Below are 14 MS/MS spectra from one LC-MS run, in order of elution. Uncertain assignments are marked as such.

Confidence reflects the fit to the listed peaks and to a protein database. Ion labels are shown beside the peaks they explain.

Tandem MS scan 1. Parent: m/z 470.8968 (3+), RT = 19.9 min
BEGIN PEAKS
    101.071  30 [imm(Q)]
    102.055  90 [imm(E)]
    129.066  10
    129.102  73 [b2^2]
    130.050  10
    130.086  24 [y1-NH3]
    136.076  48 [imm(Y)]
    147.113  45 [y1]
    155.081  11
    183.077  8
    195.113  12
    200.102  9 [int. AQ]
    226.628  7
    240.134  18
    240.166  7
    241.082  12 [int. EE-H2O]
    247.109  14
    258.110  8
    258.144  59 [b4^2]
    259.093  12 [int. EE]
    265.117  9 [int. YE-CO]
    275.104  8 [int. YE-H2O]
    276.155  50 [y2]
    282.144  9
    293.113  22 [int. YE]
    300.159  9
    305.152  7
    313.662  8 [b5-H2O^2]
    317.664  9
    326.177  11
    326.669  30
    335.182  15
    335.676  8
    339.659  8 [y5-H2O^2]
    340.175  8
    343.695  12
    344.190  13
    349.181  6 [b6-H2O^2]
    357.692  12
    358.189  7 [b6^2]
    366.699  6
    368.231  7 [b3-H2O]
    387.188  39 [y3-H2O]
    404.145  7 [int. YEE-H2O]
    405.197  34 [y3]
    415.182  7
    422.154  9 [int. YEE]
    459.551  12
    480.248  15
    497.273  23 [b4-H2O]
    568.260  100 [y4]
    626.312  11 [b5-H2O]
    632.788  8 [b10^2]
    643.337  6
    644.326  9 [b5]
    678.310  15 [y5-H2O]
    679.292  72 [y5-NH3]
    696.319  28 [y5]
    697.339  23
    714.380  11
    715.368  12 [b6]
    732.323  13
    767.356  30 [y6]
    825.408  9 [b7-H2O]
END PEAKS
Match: KKEEQ[Deamidated]AQYEEK
Estimated confidence: 80%
Not ruled out: KKEEQAQYEEK with an M+1 precursor (confidence 10%)
The extra dalton could be deamidation or an isotope peak.
From protein: ATP synthase subunit e, mitochondrial (TIM11, P81449)

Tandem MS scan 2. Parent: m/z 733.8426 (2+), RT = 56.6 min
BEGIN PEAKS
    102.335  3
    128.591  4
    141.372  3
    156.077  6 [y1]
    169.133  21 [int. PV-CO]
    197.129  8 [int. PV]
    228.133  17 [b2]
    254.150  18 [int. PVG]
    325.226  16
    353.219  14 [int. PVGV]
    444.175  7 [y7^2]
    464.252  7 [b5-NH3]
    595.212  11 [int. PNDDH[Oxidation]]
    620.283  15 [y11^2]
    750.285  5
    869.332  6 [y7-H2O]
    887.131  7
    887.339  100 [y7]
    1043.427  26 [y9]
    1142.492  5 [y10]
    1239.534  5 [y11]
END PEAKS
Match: LNPVGVPNDDH[Oxidation]HH
Estimated confidence: 15%
Not ruled out: LNPVGVPNDDHH[Oxidation]H (confidence 15%); LNPVGVP[Oxidation]NDDHHH (confidence 5%); something unlisted (confidence 65%)
These differ only in where the modification sits.

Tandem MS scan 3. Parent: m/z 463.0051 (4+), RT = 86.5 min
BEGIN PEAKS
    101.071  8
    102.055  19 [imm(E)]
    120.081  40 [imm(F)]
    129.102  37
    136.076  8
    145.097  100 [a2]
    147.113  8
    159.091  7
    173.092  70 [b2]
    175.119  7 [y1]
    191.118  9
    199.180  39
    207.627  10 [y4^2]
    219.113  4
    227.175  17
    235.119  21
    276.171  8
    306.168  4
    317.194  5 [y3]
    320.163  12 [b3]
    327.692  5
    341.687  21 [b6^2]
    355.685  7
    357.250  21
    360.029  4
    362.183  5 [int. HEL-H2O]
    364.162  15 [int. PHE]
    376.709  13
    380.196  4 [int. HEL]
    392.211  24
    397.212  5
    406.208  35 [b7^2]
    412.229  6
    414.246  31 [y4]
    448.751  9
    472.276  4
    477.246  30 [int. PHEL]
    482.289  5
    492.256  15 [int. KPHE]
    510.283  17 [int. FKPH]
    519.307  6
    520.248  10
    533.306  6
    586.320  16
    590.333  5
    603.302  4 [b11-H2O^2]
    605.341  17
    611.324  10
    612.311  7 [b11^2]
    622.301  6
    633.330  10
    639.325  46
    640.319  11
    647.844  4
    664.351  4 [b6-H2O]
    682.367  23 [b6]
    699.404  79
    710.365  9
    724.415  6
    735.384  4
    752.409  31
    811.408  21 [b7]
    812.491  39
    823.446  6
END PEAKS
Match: TAFKPHELT[Dehydrated]ESVLPAAR
Estimated confidence: 35%
Not ruled out: TAFKPHELTES[Dehydrated]VLPAAR (confidence 25%); TAFKPHELTE[Dehydrated]SVLPAAR (confidence 25%)
These differ only in where the modification sits.
From protein: Cytochrome b-c1 complex subunit 2, mitochondrial (QCR2, P07257)

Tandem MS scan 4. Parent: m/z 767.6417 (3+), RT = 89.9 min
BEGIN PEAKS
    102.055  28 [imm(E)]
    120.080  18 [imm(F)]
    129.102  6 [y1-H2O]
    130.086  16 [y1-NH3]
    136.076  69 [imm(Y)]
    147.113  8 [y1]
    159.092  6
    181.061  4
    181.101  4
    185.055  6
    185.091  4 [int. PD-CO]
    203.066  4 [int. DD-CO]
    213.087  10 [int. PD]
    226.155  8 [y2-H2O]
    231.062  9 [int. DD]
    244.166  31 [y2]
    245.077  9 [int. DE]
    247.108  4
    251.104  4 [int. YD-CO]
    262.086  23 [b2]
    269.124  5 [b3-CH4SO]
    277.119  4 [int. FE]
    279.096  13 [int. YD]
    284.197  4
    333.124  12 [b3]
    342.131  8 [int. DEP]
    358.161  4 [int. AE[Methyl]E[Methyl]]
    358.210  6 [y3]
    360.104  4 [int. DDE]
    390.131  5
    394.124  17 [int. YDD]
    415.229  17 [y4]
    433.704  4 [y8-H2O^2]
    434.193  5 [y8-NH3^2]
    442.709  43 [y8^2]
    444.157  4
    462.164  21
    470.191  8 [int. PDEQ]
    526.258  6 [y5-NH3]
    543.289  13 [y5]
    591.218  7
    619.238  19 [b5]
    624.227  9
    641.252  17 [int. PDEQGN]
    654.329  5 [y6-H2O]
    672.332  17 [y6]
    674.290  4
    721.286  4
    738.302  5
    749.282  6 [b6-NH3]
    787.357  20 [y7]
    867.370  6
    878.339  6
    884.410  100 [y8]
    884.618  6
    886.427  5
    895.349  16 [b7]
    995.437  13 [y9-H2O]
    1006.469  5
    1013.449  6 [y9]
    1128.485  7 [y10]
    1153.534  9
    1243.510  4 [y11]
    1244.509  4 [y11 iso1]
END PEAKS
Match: NM[Oxidation]AE[Methyl]E[Methyl]FEYDDEPDEQGNPK
Estimated confidence: 60%
Not ruled out: NM[Oxidation]AEE[Methyl]FE[Methyl]YDDEPDEQGNPK (confidence 25%); something unlisted (confidence 15%)
These differ only in where the modification sits.
From protein: Cytochrome c1, heme protein, mitochondrial (CYT1, P07143)

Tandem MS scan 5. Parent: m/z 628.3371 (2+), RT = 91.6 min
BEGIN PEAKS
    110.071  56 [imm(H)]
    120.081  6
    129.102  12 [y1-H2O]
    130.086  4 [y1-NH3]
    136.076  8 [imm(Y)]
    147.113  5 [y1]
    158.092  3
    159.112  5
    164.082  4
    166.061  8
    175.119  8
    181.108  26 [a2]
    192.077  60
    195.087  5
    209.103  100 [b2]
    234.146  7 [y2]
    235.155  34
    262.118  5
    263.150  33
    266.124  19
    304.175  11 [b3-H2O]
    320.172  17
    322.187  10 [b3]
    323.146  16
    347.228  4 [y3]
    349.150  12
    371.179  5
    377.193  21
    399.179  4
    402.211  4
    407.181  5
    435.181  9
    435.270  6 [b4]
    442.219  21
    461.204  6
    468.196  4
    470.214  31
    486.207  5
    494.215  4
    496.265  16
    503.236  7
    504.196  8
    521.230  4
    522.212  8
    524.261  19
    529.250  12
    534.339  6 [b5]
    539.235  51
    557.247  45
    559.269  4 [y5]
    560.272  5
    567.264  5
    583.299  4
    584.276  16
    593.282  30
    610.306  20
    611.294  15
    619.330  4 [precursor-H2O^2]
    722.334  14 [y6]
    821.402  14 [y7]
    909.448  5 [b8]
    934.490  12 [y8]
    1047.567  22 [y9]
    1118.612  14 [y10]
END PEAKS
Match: HALIVYD[Dehydrated]DLSK
Estimated confidence: 45%
Not ruled out: HALIVYDD[Dehydrated]LSK (confidence 45%)
These differ only in where the modification sits.
From protein: ATP synthase subunit alpha, mitochondrial (ATP1, P07251)

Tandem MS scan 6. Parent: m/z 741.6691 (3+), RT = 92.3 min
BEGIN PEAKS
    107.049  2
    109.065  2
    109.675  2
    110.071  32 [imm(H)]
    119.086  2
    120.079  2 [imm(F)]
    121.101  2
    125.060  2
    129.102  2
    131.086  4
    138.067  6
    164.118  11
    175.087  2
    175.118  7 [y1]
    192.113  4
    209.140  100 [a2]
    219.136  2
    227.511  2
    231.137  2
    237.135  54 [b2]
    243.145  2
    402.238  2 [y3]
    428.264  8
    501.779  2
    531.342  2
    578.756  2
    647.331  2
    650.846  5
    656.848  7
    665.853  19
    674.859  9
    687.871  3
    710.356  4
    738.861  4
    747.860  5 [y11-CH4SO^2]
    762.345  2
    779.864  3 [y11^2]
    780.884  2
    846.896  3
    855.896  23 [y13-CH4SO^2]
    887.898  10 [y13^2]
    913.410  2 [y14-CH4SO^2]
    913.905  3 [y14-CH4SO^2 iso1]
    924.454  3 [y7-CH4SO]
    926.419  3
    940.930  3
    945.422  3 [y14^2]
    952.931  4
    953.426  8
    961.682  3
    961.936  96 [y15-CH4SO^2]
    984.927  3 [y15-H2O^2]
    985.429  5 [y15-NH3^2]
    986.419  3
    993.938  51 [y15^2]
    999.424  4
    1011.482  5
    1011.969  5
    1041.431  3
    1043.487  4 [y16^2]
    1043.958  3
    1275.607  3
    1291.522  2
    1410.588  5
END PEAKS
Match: HVPDSEW[Oxidation]PRDYEFM[Oxidation]NIR
Estimated confidence: 30%
Not ruled out: something unlisted (confidence 70%)

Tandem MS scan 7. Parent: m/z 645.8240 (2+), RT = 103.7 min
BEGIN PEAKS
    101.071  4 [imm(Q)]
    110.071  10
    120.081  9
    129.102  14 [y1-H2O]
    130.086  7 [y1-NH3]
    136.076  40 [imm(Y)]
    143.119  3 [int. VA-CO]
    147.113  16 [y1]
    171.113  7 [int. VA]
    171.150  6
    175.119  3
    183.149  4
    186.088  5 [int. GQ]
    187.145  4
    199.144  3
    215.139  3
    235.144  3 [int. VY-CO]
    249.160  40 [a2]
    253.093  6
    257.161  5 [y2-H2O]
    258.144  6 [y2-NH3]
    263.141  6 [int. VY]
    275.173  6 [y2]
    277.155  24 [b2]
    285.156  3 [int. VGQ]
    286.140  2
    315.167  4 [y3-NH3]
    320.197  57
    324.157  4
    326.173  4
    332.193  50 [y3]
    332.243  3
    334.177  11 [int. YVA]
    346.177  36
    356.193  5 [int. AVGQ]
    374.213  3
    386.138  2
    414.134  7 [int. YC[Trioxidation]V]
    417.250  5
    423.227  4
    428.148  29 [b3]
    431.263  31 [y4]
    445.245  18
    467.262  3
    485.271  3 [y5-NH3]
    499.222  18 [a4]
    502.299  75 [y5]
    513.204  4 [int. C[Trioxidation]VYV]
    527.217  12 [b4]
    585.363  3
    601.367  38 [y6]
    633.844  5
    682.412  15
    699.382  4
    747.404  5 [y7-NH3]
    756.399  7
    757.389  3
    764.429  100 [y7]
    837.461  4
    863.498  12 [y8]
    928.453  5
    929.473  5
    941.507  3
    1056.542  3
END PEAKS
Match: LYC[Trioxidation]VYVAVGQK
Estimated confidence: 90%
Not ruled out: none found
Molecular formula: C58H91N13O18S | Backbone bonds with an ion: 9 of 10 | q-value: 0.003 | From protein: ATP synthase subunit alpha, mitochondrial (ATP1, P07251)

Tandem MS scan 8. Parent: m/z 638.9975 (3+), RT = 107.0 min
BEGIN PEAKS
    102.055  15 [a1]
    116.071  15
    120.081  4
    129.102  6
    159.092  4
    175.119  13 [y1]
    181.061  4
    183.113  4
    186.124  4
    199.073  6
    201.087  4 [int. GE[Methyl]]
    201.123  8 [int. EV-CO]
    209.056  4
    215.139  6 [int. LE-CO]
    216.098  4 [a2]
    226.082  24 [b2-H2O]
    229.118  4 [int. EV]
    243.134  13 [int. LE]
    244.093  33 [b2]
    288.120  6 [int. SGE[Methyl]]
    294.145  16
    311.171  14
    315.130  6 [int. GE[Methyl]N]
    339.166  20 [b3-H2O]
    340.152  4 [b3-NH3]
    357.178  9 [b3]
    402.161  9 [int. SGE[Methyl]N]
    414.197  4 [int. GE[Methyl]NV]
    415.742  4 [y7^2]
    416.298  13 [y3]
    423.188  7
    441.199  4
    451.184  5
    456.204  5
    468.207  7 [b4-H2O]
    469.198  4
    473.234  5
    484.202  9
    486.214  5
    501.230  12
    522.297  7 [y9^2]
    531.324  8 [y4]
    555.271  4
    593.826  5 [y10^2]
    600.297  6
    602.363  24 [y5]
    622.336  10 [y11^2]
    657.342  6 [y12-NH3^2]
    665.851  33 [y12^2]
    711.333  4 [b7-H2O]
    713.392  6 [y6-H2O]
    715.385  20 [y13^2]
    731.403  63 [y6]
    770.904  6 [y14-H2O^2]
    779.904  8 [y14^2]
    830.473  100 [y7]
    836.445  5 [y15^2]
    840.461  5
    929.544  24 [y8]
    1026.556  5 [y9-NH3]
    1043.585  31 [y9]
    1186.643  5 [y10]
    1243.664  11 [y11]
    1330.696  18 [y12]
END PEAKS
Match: ENLEVSGE[Methyl]NVVEADLKR
Estimated confidence: 90%
Not ruled out: none found
Molecular formula: C80H135N23O31 | Backbone bonds with an ion: 14 of 16 | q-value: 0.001 | From protein: Cytochrome b-c1 complex subunit 2, mitochondrial (QCR2, P07257)

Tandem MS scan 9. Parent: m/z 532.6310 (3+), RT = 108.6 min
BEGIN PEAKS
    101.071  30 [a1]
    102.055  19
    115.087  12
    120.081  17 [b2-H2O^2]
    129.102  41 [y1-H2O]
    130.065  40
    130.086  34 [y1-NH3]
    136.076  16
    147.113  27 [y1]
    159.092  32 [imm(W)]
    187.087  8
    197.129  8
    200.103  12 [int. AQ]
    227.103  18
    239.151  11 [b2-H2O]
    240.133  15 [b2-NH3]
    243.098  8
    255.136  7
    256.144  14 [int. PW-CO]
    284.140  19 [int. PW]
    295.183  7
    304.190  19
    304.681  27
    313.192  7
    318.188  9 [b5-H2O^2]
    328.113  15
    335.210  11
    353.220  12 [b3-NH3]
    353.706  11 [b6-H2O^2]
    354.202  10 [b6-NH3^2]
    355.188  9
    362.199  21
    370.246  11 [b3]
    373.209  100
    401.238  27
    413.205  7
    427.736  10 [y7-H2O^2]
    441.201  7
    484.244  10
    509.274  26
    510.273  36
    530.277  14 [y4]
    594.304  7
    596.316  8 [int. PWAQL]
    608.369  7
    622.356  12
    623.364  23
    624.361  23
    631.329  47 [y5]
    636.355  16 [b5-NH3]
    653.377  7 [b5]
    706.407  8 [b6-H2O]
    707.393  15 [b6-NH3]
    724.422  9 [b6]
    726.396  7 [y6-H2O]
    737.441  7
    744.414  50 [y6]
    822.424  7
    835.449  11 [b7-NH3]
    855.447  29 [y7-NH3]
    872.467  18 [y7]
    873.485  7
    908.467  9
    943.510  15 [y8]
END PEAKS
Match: QKLPWAQLTE[Methyl]PE[Methyl]K
Estimated confidence: 40%
Not ruled out: something unlisted (confidence 60%)

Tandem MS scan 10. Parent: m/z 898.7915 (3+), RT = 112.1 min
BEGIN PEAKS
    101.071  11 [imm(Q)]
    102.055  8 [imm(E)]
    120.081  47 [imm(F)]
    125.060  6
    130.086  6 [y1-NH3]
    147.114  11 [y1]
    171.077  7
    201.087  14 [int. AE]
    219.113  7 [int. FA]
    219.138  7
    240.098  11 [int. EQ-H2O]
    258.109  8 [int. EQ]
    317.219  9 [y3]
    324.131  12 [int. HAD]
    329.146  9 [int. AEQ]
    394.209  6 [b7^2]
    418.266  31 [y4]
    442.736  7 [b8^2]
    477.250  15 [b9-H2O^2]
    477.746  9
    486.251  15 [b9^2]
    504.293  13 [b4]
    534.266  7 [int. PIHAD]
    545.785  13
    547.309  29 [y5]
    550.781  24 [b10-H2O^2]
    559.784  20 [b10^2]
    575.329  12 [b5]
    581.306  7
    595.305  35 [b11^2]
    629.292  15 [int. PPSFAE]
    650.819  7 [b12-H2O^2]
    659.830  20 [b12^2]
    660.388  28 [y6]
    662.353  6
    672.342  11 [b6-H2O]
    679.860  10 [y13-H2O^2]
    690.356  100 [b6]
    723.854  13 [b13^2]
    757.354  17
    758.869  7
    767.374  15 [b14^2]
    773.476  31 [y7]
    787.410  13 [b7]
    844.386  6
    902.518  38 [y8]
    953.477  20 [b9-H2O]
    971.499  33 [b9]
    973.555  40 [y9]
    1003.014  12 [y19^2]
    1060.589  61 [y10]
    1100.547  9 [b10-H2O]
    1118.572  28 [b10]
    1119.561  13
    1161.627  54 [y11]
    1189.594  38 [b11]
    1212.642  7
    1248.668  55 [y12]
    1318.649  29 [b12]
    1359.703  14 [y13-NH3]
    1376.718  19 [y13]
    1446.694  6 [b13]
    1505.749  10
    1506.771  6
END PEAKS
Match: [Formyl]-KPIHADPPSFAEQSTSAEILETGIK
Estimated confidence: 80%
Not ruled out: K[Formyl]PIHADPPSFAEQSTSAEILETGIK (confidence 5%)
These differ only in where the modification sits.
From protein: ATP synthase subunit beta, mitochondrial (ATP2, P00830)

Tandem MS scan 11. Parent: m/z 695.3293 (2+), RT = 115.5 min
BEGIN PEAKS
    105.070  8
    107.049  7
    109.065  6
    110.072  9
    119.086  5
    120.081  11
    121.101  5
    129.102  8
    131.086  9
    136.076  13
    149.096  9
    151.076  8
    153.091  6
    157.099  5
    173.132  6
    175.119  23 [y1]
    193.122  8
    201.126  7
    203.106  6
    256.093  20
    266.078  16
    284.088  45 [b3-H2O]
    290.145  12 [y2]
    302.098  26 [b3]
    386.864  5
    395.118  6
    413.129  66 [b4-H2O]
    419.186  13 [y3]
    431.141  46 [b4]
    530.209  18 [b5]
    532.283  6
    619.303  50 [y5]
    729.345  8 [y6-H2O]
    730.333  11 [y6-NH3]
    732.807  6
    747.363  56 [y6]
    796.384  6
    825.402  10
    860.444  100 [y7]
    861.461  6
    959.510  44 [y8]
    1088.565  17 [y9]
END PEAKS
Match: [Formyl]-DGTEVLQSIEDR
Estimated confidence: 85%
Not ruled out: something unlisted (confidence 15%)
Molecular formula: C56H92N16O25 | Backbone bonds with an ion: 8 of 11 | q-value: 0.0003 | From protein: Succinate dehydrogenase [ubiquinone] iron-sulfur subunit, mitochondrial (SDH2, P21801)

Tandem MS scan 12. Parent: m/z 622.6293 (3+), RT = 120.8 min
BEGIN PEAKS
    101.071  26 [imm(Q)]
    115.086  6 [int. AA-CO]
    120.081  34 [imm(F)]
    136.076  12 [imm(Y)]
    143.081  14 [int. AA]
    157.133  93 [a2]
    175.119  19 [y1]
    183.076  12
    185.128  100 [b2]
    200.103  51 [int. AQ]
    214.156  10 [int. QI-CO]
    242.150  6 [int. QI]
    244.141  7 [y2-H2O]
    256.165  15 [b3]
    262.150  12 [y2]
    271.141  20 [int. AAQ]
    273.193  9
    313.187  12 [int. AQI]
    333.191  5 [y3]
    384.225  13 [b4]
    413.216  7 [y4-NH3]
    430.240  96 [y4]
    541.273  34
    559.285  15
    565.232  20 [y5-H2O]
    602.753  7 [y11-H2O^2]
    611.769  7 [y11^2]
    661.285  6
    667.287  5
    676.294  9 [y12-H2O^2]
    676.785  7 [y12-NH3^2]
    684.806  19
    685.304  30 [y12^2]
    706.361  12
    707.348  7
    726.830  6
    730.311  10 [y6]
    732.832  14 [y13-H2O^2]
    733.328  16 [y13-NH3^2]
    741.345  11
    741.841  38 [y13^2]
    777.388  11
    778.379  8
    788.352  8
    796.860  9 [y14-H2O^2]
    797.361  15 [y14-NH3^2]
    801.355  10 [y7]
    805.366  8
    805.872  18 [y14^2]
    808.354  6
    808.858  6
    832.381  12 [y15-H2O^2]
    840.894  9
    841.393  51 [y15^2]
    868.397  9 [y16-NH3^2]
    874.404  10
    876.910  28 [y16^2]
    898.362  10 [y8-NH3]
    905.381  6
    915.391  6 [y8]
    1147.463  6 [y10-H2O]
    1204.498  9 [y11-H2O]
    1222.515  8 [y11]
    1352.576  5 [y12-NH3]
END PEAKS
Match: LAAQIFGSYNAFEPASR, carrying an aluminium ion in place of three protons (+23.958 Da) at an undetermined site
Estimated confidence: 90%
Not ruled out: none found
From protein: Cytochrome b-c1 complex subunit 1, mitochondrial (COR1, P07256)

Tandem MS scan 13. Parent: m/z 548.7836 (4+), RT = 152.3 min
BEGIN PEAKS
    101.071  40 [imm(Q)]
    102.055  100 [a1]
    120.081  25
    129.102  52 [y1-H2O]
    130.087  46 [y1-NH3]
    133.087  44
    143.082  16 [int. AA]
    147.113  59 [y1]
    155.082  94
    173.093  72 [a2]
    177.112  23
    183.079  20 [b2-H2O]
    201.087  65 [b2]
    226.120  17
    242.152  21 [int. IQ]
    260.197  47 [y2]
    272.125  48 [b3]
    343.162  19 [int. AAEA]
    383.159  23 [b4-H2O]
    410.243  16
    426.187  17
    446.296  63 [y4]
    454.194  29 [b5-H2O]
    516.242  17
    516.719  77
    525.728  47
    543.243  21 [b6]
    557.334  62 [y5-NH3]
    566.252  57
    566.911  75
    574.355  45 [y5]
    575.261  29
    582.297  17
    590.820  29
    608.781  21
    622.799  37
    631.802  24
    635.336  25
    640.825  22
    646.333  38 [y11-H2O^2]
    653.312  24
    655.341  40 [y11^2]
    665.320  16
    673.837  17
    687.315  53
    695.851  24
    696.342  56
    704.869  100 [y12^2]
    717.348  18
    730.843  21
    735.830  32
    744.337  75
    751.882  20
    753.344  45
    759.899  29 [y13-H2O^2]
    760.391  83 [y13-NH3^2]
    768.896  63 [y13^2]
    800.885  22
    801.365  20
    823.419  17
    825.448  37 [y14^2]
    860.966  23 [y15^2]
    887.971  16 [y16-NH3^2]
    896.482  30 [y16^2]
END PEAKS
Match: EAAEAAIQVEVLENLQSVLK with a calcium ion in place of two protons (+37.947 Da); the site is not settled
Estimated confidence: 90%
Not ruled out: none found
From protein: ATP synthase subunit delta, mitochondrial (ATP16, Q12165)

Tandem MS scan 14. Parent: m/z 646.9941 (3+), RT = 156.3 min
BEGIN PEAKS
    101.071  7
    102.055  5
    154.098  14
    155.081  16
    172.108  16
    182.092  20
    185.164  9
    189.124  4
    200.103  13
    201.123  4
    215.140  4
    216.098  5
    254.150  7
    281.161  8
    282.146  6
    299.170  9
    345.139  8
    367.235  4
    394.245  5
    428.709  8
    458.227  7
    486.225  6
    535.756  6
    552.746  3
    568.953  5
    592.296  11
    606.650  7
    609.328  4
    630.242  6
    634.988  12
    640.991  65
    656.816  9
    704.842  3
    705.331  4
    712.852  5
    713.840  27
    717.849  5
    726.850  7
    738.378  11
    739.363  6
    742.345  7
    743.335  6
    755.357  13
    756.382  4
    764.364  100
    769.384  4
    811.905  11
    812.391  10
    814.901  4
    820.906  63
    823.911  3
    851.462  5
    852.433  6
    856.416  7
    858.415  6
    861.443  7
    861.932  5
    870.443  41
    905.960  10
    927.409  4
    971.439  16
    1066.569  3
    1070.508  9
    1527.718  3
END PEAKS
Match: no confident match

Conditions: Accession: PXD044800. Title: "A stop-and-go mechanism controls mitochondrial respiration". Species: Saccharomyces cerevisiae. Recorded for this sample: material: mitochondria. Proteins were proteolysed with trypsin. Instrument | Orbitrap Exploris 480.